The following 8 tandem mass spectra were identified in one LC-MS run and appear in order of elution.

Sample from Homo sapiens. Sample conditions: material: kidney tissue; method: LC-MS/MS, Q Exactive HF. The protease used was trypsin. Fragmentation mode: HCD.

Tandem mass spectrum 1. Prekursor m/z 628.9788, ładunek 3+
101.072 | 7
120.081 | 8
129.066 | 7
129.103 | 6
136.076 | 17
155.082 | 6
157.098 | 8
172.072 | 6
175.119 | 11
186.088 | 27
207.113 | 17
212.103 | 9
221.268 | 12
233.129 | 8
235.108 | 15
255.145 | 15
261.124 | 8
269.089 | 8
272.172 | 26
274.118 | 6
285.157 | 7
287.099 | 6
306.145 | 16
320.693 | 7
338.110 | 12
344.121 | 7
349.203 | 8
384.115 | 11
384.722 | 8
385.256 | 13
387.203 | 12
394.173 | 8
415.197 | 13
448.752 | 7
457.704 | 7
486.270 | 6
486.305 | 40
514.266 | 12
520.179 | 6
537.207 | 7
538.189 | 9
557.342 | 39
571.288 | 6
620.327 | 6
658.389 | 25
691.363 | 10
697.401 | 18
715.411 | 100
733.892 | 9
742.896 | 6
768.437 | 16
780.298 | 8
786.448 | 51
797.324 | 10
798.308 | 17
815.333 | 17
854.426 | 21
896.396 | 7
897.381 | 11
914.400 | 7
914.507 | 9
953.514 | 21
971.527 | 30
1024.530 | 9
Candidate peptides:
- NGN(deam)GGPGPYVGQAGTATLPR [highly likely]
- N(deam)GNGGPGPYVGQAGTATLPR [less likely]
Chemical formula: C80H125N25O28
Error: +1.1 ppm
Protein match: Catenin delta-1 (CTNND1, O60716)
Species: Homo sapiens
Peak annotations (best match): y1 175.119, y2 272.172, y3 385.256, y4 486.305, y5 557.342, y6 658.389, y7 715.411, y8 786.448, y9 914.507, y10 971.527, y10++ 486.270, y15++ 742.896, b2 172.072, b3 287.099, b4 344.121, b9 815.333, b10 914.400, y2-NH3 255.145, y6-H2O++ 320.693, y7-H2O 697.401, y7-H2O++ 349.203, y8-H2O 768.437, y8-H2O++ 384.722, y9-H2O++ 448.752, y10-H2O 953.514, y15-H2O++ 733.892, b3-H2O 269.089, b5-NH3 384.115, b7-H2O 537.207, b7-NH3 538.189, b9-H2O 797.324, b9-NH3 798.308, b10-H2O 896.396, b10-NH3 897.381, internal AG 129.066, internal VG-CO 129.103, internal GP 155.082, internal VG 157.098, internal GQ 186.088, internal GGP 212.103, internal PY-CO 233.129, internal PY 261.124, internal VGQ 285.157, internal PGPY 415.197, internal PGPYV 514.266, internal PGPYVG 571.288, Imm-Q 101.072, Imm-Y 136.076

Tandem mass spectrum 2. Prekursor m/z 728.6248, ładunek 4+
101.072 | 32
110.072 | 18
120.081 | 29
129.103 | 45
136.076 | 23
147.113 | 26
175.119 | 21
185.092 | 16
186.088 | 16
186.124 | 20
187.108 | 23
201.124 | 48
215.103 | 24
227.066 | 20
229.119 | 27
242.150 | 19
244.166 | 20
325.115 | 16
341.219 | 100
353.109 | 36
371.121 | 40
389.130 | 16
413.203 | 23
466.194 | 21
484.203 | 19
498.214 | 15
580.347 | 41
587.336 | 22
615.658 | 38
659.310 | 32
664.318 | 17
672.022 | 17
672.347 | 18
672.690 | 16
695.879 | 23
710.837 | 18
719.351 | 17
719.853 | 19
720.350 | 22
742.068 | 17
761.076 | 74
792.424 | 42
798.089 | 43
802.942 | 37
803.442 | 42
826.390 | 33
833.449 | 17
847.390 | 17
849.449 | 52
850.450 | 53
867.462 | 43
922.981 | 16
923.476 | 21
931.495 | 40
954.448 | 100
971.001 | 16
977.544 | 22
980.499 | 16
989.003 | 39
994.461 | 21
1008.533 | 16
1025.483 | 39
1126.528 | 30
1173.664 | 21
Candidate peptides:
- EDGSLQGPIGNQHIYQPVGKPDPAAPPK as its M+1 isotope [highly likely]
Chemical formula: C129H200N36O41
Protein match: Focal adhesion kinase 1 (PTK2, Q05397)
Species: Homo sapiens
Peak annotations: y1 147.113, y2 244.166, y3 341.219, y5++ 242.150, y6 580.347, y8 792.424, y10 977.544, y12 1173.664, y12++ 587.336, y19+++ 672.022, y21+++ 742.068, y22+++ 761.076, b4 389.130, b10 954.448, y1-H2O 129.103, y16-NH3++ 849.449, b2-H2O 227.066, b4-H2O 371.121, b5-H2O 484.203, Imm-Q 101.072, Imm-H 110.072, Imm-Y 136.076

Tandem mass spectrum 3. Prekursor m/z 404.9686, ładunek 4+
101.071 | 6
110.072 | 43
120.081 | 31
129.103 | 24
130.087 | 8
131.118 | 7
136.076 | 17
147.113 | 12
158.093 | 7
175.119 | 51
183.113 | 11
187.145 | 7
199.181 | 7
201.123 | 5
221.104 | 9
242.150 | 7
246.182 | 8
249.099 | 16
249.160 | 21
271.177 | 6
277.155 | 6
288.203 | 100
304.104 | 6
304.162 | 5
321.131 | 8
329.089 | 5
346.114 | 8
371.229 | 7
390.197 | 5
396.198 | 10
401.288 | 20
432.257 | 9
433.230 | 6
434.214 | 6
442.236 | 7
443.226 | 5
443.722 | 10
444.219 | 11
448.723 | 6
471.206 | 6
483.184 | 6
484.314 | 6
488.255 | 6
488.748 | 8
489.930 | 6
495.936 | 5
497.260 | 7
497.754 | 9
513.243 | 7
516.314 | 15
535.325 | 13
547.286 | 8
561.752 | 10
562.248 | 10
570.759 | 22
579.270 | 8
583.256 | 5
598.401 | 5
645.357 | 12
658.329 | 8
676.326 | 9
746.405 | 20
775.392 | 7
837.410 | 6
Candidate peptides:
- NQHLLQHTQ(deam)DLLR [almost certain]
Chemical formula: C69H113N23O22
Error: +1.4 ppm
Protein match: Exocyst complex component 3-like protein 4 (EXOC3L4, Q17RC7)
Species: Homo sapiens
Peak annotations: y1 175.119, y2 288.203, y3 401.288, y4 516.314, y5 645.357, y6 746.405, y7++ 442.236, y1-NH3 158.093, y2-NH3 271.177, y7-H2O++ 433.230, y8-H2O++ 497.260, y8-NH3++ 497.754, internal HTQ(deam)D 483.184, Imm-Q 101.071, Imm-H 110.072
Likely interfering peptide: LKEILLQVEDERK, 4+, precursor 403.99. Ions: y1 147.113, b3 371.229, y3 432.257, b4 484.314, y4 547.286, y5 676.326, y6 775.392

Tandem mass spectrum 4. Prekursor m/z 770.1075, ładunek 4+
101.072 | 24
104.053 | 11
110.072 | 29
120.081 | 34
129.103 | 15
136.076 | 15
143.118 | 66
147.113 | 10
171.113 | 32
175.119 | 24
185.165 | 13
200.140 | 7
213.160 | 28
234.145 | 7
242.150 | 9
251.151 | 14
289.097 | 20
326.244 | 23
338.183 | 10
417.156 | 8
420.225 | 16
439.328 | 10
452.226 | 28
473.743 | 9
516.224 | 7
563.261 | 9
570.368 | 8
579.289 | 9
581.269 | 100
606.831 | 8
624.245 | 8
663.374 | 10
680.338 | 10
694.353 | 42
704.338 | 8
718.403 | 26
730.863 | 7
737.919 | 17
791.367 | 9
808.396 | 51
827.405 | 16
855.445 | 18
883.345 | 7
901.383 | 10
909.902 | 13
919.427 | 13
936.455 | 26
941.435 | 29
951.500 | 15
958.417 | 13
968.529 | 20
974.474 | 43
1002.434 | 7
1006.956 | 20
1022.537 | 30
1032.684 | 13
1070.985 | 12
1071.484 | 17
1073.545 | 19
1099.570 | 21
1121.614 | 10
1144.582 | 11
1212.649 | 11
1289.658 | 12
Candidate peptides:
- AVEAAHTFFVANPEHMEMQQNIENYR as its M+1 isotope [highly likely]
Chemical formula: C134H198N38O42S2
Protein match: Prolyl 3-hydroxylase 2 (P3H2, Q8IVL5)
Species: Homo sapiens
Peak annotations: y1 175.119, y2 338.183, y3 452.226, y4 581.269, y5 694.353, y6 808.396, y7 936.455, y14++ 909.902, y16++ 1002.434, b2 171.113, b6 579.289, b7 680.338, b8 827.405, b9 974.474, b10 1073.545, b11 1144.582, b17++ 941.435, b18++ 1006.956, b19++ 1070.985, y4-H2O 563.261, y6-NH3 791.367, y7-NH3 919.427, y14-NH3++ 901.383, y15-NH3++ 958.417, a2 143.118, internal PEHME 624.245, Imm-Q 101.072, Imm-M 104.053, Imm-H 110.072, Imm-F 120.081, Imm-Y 136.076, b19++ isotope 1071.484

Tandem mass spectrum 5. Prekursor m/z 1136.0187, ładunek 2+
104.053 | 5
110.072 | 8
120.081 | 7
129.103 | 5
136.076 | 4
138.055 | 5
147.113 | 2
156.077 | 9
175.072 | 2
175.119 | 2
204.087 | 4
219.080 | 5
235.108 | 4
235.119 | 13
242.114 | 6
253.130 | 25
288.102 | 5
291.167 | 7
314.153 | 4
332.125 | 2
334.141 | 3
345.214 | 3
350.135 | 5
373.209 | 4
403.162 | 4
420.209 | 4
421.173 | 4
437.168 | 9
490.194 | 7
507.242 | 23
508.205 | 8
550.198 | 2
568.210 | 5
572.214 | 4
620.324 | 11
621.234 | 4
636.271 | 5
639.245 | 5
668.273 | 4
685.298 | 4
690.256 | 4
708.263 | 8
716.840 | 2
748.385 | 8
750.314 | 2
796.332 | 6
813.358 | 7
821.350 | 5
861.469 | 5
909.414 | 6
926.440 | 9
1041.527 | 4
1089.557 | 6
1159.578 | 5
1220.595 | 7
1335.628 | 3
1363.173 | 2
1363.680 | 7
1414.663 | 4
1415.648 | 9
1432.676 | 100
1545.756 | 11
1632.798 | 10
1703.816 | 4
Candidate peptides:
- MSSFDASLPDMNNLQISEGSK [almost certain]
Chemical formula: C94H151N25O36S2
Error: +1.5 ppm
Protein match: Protein furry homolog (FRY, Q5TBA9)
Species: Homo sapiens
Peak annotations: y1 147.113, y3 291.167, y4 420.209, y5 507.242, y6 620.324, y7 748.385, y8 861.469, y10 1089.557, y11 1220.595, y12 1335.628, y13 1432.676, y13++ 716.840, y14 1545.756, y15 1632.798, y16 1703.816, b2 219.080, b5 568.210, b6 639.245, y1-H2O 129.103, y13-H2O 1414.663, y13-NH3 1415.648, b3-H2O 288.102, b5-H2O 550.198, b6-H2O 621.234, b7-H2O 708.263, b8-H2O 821.350, internal SS 175.072, internal SF 235.108, internal SFD-H2O 332.125, internal FDA 334.141, internal SFD 350.135, internal SFDA 421.173, internal SSFD 437.168, internal PDMNN 572.214, internal PDMNNL 685.298, Imm-M 104.053, Imm-F 120.081

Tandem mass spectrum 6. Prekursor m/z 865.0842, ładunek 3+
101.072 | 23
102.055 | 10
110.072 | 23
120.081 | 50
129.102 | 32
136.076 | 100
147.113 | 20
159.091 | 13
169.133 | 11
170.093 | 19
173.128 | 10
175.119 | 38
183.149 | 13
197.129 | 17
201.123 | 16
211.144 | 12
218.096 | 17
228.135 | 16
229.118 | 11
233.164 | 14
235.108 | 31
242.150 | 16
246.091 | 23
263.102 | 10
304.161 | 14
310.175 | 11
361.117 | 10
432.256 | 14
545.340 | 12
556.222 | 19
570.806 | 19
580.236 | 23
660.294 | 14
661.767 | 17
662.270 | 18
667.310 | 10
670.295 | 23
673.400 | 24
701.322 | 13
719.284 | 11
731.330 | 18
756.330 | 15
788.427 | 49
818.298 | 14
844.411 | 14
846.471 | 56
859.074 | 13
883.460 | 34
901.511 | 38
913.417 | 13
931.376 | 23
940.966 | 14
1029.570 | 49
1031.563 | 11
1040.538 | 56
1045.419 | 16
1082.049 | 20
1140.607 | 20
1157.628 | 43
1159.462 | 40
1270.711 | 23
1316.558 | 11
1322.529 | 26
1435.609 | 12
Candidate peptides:
- DFSSHDEINNYLQQIDQLKER as its M+1 isotope [highly likely]
Chemical formula: C111H170N32O40
Protein match: Golgin subfamily B member 1 (GOLGB1, Q14789)
Species: Homo sapiens
Peak annotations: y1 175.119, y2 304.161, y3 432.256, y4 545.340, y5 673.400, y6 788.427, y7 901.511, y8 1029.570, y9 1157.628, y10 1270.711, b2 263.102, b7 818.298, b8 931.376, b9 1045.419, b10 1159.462, b10++ 580.236, b11 1322.529, b11++ 661.767, b12 1435.609, y9-NH3 1140.607, y9-NH3++ 570.806, a2 235.108, p-NH3+++ 859.074, internal ID-CO 201.123, internal IN 228.135, internal ID 229.118, internal LQ 242.150, Imm-Q 101.072, Imm-E 102.055, Imm-H 110.072, Imm-F 120.081, Imm-Y 136.076, b11++ isotope 662.270

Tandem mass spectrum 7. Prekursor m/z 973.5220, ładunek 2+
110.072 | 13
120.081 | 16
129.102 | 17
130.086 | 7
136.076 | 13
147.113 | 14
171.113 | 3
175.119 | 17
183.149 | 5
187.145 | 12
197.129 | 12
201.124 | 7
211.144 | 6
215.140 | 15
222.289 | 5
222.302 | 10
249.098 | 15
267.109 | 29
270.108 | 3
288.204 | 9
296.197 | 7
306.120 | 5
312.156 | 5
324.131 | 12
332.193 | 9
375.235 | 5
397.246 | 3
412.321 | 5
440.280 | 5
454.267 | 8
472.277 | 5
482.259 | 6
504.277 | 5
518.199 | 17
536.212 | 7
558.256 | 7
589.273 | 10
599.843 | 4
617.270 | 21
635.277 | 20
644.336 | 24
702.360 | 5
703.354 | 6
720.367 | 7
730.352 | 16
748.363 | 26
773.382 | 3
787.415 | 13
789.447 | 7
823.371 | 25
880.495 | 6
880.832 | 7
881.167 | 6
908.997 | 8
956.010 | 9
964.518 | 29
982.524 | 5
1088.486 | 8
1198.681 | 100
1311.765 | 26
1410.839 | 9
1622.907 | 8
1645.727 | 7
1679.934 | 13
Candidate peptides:
- EHGPDVLPQALTALEVTR [almost certain]
Chemical formula: C85H140N24O28
Error: +1.3 ppm
Protein match: Telomerase protein component 1 (TEP1, Q99973)
Species: Homo sapiens
Peak annotations: y1 175.119, y3 375.235, y4 504.277, y7 789.447, y11 1198.681, y11++ 599.843, y12 1311.765, y13 1410.839, y15 1622.907, y16 1679.934, y17++ 908.997, b2 267.109, b3 324.131, b5 536.212, b6 635.277, b7 748.363, b2-H2O 249.098, b3-H2O 306.120, b5-H2O 518.199, b6-H2O 617.270, b7-H2O 730.352, a7 720.367, p-H2O++ 964.518, internal LP-CO 183.149, internal LT-CO 187.145, internal LT-H2O 197.129, internal VT 201.124, internal LP 211.144, internal LT 215.140, internal GPD 270.108, internal PDV 312.156, Imm-H 110.072

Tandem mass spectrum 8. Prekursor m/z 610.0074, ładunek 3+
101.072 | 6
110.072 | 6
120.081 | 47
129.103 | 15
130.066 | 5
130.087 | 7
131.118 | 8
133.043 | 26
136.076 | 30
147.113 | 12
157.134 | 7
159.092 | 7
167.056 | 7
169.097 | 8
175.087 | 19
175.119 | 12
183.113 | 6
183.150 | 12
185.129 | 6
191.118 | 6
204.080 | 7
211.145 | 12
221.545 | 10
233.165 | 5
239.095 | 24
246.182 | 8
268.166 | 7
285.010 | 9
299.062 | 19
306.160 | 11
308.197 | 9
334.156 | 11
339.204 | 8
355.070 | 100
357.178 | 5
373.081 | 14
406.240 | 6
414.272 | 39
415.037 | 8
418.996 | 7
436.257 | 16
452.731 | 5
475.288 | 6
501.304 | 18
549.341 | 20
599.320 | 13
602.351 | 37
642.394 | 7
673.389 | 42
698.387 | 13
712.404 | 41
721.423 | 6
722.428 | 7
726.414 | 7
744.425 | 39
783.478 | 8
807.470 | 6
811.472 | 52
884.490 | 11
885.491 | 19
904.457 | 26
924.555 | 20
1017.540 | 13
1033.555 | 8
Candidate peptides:
- LPPLQYVLC(cam)AATSPAVK [almost certain]
Chemical formula: C84H138N20O23S
Error: +2.1 ppm
Protein match: Transcription factor CP2-like protein 1 (TFCP2L1, Q9NZI6)
Species: Homo sapiens
Peak annotations: y1 147.113, y2 246.182, y4 414.272, y5 501.304, y6 602.351, y7 673.389, y8 744.425, y9 904.457, y9++ 452.731, y10 1017.540, b2 211.145, b3 308.197, b5 549.341, b6 712.404, b7 811.472, b8 924.555, y1-H2O 129.103, y1-NH3 130.087, y8-H2O 726.414, a2 183.150, a7 783.478, internal PA 169.097, internal PAV 268.166, internal PLQ 339.204, internal ATSP 357.178, internal PPLQ 436.257, internal PPLQY 599.320, internal PPLQYV 698.387, Imm-Q 101.072, Imm-C(cam) 133.043, Imm-Y 136.076